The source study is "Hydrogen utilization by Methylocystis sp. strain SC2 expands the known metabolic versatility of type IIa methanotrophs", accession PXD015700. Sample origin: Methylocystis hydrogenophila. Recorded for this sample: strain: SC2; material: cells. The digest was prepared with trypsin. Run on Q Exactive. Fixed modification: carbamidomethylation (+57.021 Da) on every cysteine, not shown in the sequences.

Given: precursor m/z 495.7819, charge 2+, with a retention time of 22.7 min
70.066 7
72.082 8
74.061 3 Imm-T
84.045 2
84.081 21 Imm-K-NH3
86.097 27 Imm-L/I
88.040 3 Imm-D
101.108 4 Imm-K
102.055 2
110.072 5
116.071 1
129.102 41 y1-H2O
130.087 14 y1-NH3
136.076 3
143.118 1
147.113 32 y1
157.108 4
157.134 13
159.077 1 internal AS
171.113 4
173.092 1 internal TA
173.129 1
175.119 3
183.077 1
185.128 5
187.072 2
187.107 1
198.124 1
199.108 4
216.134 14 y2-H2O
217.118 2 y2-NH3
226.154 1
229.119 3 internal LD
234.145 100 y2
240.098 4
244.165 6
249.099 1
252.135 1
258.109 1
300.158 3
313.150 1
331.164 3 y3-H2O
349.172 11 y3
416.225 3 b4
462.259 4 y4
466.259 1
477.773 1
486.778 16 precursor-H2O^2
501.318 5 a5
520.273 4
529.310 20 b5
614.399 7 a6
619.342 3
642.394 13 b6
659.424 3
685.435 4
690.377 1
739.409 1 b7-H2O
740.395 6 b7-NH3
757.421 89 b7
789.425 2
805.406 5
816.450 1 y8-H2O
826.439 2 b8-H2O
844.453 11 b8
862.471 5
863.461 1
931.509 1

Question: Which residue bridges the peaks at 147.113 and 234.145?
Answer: The peaks are 87.032 apart, matching serine (S) with residue mass 87.032.

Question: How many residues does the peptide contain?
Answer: It has 9 residues.

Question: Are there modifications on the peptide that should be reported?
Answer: Modifications to report: none.

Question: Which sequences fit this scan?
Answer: RTASILDSK
Certainty: 99%
Lower-ranked matches: none in contention

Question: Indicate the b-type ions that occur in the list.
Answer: b4, b5, b6, b7 and b8.

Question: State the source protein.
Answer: Uncharacterized protein (EHO51_06945, A0A3G8M5W6, Methylocystis rosea), residues 103 to 111.